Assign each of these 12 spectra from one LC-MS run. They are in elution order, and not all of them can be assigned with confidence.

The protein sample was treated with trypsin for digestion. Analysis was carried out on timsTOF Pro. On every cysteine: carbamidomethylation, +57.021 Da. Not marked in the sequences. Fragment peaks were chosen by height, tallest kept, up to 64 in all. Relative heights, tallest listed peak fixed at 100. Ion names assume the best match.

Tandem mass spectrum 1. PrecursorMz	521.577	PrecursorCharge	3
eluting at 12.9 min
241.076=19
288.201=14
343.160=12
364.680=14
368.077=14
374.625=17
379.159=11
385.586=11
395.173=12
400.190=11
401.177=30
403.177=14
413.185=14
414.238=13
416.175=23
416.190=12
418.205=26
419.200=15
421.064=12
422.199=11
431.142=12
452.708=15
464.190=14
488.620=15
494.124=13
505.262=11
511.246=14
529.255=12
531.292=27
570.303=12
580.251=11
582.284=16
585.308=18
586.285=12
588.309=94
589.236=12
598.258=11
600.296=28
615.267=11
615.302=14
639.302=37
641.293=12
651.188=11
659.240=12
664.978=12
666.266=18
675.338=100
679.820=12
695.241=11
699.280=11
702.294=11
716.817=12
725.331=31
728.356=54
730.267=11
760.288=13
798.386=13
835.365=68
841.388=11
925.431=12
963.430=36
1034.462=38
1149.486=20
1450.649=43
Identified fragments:
y3+	418.205
y4+	531.292
y5+	588.309
y6+	675.338
y7+	835.365
y8+	963.430
y9+	1034.462
y10+	1149.486
y11++	639.302
y13++	725.331
b4+	414.238
b5+	529.255
b6+	600.296
b7+	728.356
b7++	364.680
y3-H2O+	400.190
y3-NH3+	401.177
y5-H2O+	570.303
y13-NH3++	716.817
b5-H2O+	511.246
b6-H2O+	582.284
int(GDKD)	416.175
Proposed peptide: LGDKDAQCSGLQDR - 0.99
Chemical formula: C61H103N21O25S
Precursor neutral mass: 1561.709 Da
Residues whose order the peaks leave open: G2-D3, Q12-R14

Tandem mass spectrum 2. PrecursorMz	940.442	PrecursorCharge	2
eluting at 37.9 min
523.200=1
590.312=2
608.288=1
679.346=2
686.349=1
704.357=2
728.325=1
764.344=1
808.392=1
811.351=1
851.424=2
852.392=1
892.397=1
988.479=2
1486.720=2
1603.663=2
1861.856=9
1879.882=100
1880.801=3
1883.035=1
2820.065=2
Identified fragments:
y5+	590.312
y6+	704.357
y7+	851.424
y8+	988.479
y11++	679.346
y12+	1486.720
y13++	808.392
b4+	523.200
b6+	764.344
b7+	892.397
y6-H2O+	686.349
b13-NH3+	1603.663
parent+	1879.882
Proposed peptide: YTEEIQQHFNSNEIK - 0.90
Chemical formula: C82H122N22O29
Precursor neutral mass: 1878.869 Da
Residues whose order the peaks leave open: Y1-T2, I5-Q6, S11-K15

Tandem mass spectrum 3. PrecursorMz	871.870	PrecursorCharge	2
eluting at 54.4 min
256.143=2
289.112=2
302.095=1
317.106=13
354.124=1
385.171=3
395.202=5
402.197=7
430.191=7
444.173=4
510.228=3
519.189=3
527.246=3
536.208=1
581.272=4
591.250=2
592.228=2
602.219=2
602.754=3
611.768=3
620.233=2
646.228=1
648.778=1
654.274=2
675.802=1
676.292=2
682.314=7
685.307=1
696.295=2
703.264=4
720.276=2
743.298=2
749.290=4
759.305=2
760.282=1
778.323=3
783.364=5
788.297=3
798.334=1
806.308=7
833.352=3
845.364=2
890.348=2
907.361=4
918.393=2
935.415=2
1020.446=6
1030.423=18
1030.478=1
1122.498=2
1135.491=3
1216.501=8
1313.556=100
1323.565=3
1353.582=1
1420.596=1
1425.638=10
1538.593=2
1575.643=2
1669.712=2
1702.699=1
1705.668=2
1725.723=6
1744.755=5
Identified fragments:
y3+	395.202
y4+	510.228
y5+	581.272
y6+	682.314
y7+	783.364
y9+	1030.423
y10+	1216.501
y11+	1313.556
b3+	317.106
b4+	430.191
b5+	527.246
y11-NH3++	648.778
b6-NH3+	696.295
a3+	289.112
a4+	402.197
Proposed peptide: SDNLPWCSTTADYGR - 0.99
Chemical formula: C73H107N21O27S
Precursor neutral mass: 1741.725 Da
Residues whose order the peaks leave open: S1-N3, C7-S8, Y13-R15

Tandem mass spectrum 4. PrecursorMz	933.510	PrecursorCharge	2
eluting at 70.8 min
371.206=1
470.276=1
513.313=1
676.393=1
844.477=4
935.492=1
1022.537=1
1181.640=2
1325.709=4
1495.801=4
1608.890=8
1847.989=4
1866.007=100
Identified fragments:
y6+	676.393
y8+	844.477
y11+	1181.640
y13+	1325.709
y15+	1495.801
y16+	1608.890
b3+	371.206
b4+	470.276
b10+	1022.537
parent+	1866.007
Proposed peptide: WALVAGSLSHPASLESLK - 0.90
Chemical formula: C85H136N22O25
Precursor neutral mass: 1865.005 Da
Residues whose order the peaks leave open: W1-A2, G6-S7, L8-H10, P11-A12, S13-K18

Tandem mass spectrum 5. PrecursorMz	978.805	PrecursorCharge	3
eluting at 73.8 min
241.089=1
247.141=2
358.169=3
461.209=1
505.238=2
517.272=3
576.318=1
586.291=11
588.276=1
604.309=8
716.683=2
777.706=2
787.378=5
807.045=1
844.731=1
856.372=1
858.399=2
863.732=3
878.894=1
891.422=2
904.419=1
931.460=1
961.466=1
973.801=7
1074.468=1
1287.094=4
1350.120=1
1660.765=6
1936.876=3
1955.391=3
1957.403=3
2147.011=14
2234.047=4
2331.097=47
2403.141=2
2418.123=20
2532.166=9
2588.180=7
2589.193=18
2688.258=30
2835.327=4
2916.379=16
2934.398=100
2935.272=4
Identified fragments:
y4+	461.209
y15+	1660.765
y16++	904.419
y17+	1936.876
y19+	2147.011
y20+	2234.047
y21+	2331.097
y22+	2418.123
y23+	2532.166
y24+	2589.193
y24+++	863.732
y25+	2688.258
y26+	2835.327
b2+	247.141
b5+	517.272
b6+	604.309
b22+	2403.141
parent+	2934.398
int(VGNS)	358.169
Proposed peptide: VFVGNSPSPLEFSNNDLHSYVVANDGR - 0.99
Chemical formula: C129H192N36O43
Precursor neutral mass: 2933.393 Da
Residues whose order the peaks leave open: P9-L10, S13-V22, N24-R27

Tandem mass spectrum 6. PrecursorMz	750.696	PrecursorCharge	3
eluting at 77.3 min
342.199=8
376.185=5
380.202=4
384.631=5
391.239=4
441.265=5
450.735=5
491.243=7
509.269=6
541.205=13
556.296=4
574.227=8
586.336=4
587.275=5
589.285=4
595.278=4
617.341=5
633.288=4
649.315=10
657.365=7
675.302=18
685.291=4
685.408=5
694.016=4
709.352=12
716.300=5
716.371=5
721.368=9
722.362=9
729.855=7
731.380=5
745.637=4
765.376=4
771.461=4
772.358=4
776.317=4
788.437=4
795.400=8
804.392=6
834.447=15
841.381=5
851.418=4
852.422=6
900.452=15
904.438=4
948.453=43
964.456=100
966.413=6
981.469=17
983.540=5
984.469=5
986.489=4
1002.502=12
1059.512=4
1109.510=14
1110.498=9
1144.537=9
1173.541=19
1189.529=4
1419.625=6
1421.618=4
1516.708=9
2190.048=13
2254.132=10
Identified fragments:
y3+	391.239
y8+	964.456
b3+	342.199
b4+	441.265
b5+	556.296
b11+	1173.541
y6-CH4SO+	716.371
y8-CH4SO+	900.452
y9-H2O+	1059.512
y18-H2O++	1002.502
b9-H2O+	984.469
int(PSM[Oxidation]QN)	574.227
Proposed peptide: VEIVDMTDVNGIPSM[Oxidation]QNPFK - 0.85 or something unlisted - 0.15
Chemical formula: C97H156N24O33S2
Precursor neutral mass: 2249.066 Da
Residues whose order the peaks leave open: V1-I3, M6-G11, P13-N17, P18-K20

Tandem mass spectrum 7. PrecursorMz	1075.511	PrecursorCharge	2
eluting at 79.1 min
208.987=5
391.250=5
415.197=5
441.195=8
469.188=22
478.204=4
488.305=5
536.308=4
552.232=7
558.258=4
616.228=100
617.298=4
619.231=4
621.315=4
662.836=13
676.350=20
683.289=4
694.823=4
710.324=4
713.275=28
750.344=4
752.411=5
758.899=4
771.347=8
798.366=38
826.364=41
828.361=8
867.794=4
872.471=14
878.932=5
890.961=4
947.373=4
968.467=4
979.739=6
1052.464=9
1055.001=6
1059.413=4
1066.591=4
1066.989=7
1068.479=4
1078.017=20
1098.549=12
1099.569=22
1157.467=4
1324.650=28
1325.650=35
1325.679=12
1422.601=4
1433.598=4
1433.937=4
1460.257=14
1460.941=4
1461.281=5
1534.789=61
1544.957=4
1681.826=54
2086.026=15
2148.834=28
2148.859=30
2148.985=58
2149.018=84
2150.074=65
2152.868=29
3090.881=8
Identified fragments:
y5+	676.350
y7+	872.471
y9+	1098.549
y11+	1324.650
y11++	662.836
y13+	1534.789
y14+	1681.826
y15++	890.961
b4+	469.188
b5+	616.228
b6+	713.275
b7+	826.364
b9+	1052.464
y13-H2O++	758.899
b5-CH4SO+	552.232
a4+	441.195
a7+	798.366
parent-NH3++	1066.989
int(PEPVI)	536.308
y11+ iso1	1325.650
Proposed peptide: [Gln->pyro-Glu]-QEEVM[Oxidation]PLPEPEPVIECVR - 0.90
Chemical formula: C93H148N22O32S2
Precursor neutral mass: 2149.007 Da
Residues whose order the peaks leave open: Q1-E3, P8-E9, P10-E11, P12-V13, I14-R18

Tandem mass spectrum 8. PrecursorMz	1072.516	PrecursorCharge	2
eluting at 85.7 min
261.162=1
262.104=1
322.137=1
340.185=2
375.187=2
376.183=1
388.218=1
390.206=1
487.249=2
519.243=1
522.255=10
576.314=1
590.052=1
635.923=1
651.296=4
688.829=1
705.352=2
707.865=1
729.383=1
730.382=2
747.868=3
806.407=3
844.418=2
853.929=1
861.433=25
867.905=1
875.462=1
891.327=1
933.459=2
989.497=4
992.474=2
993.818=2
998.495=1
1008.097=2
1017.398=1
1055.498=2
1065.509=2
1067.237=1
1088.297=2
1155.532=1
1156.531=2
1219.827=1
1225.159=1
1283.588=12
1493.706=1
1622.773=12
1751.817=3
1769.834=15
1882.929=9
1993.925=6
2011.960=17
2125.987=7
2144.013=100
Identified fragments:
y2+	262.104
y3+	375.187
y4+	522.255
y5+	651.296
y7+	861.433
y8+	989.497
b5+	576.314
b6+	705.352
b7+	806.407
b10+	1155.532
b11+	1283.588
b13+	1493.706
b14+	1622.773
b15+	1769.834
b16+	1882.929
b17+	2011.960
y7-NH3+	844.418
b3-NH3+	388.218
b15-H2O+	1751.817
b16-NH3++	933.459
b17-H2O+	1993.925
parent+	2144.013
int(FL)	261.162
int(PLE)	340.185
int(EFLE)	519.243
int(PLEFLE)	729.383
b10+ iso1	1156.531
Proposed peptide: KYLGNETSDFQPLEFLEN - 0.99
Chemical formula: C97H142N22O33
Precursor neutral mass: 2143.017 Da
Residues whose order the peaks leave open: K1-N5, S8-F10, P12-L13

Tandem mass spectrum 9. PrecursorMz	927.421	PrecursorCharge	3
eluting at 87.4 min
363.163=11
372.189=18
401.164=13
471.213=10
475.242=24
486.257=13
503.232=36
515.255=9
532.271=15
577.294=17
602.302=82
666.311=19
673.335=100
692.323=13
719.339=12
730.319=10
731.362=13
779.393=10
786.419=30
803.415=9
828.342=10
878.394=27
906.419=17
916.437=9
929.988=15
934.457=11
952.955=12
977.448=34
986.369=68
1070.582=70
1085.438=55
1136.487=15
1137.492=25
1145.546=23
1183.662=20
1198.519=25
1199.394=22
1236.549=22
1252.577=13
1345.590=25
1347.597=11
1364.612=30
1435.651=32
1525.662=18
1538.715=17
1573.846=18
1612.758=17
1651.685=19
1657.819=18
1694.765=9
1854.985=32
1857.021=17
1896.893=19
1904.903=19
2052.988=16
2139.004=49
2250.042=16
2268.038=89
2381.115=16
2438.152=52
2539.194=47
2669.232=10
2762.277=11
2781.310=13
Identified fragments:
y6+	666.311
y8+	986.369
y9+	1085.438
y10+	1198.519
y11+	1345.590
b3+	363.163
b5+	577.294
b6+	692.323
b8+	878.394
b9+	977.448
b10+	1137.492
b11+	1236.549
b12+	1364.612
b13+	1435.651
b12-NH3+	1347.597
int(DGEV)	401.164
Proposed peptide: AQYITDGEVCVQAFLVCCTEMASK - 0.99
Chemical formula: C117H186N30O40S4
Precursor neutral mass: 2779.241 Da
Residues whose order the peaks leave open: A1-Y3, I4-T5, G7-E8, T19-K24

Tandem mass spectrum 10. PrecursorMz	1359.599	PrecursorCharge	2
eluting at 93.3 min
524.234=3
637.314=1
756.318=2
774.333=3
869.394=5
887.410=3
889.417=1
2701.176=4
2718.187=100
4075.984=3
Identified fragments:
y4+	524.234
y5+	637.314
b7+	774.333
b8+	887.410
b7-H2O+	756.318
b8-H2O+	869.394
parent+	2718.187
Proposed peptide: ENTVTNDLPLEGFEDEDYIDFDK - 0.60 or something unlisted - 0.40
Precursor neutral mass: 2717.183 Da

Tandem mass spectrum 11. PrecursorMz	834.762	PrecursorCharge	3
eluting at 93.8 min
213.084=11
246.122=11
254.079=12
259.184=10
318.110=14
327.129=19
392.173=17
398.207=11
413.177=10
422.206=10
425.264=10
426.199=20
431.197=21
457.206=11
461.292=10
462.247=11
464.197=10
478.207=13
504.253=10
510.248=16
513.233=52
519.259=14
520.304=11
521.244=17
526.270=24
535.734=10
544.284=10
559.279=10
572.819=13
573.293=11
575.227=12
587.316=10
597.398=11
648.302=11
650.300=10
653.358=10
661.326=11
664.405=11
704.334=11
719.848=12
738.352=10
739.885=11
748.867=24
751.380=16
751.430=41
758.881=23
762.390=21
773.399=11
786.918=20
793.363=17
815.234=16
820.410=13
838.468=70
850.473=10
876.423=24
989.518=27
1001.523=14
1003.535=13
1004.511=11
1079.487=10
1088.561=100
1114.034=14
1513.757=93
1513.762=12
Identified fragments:
y5+	664.405
y6+	751.430
y7+	838.468
y8+	1001.523
y9+	1088.561
y14+	1513.757
b3+	318.110
b4+	431.197
b5+	544.284
b7+	762.390
b9+	876.423
b10+	989.518
y14-NH3++	748.867
b4-H2O+	413.177
b5-H2O+	526.270
int(PGDG)	327.129
int(PGDGV)	426.199
int(PGDGVS)	513.233
Proposed peptide: EGMILAFGGLPGDGVSYSSIQYLK - 0.90
Chemical formula: C114H176N26O35S
Precursor neutral mass: 2501.264 Da
Residues whose order the peaks leave open: E1-M3, A6-F7, P11-V15, I20-K24

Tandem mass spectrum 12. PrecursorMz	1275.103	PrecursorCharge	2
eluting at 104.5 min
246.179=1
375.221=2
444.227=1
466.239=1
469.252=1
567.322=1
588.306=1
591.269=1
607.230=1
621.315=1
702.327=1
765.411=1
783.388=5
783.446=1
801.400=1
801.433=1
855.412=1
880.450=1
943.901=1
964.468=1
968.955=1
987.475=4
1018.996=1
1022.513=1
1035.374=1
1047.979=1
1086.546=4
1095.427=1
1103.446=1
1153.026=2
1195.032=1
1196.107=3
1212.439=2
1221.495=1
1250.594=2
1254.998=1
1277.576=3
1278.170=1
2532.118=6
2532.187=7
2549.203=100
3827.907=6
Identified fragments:
y2+	246.179
y3+	375.221
b7+	702.327
b8+	801.400
b9+	987.475
b10+	1086.546
b8-H2O+	783.388
parent+	2549.203
Proposed peptide: GDIITDSVWVDVNDVCEGTVEVK - 0.90
Chemical formula: C109H173N27O41S
Precursor neutral mass: 2548.191 Da
Residues whose order the peaks leave open: G1-S7, D11-V20, V22-K23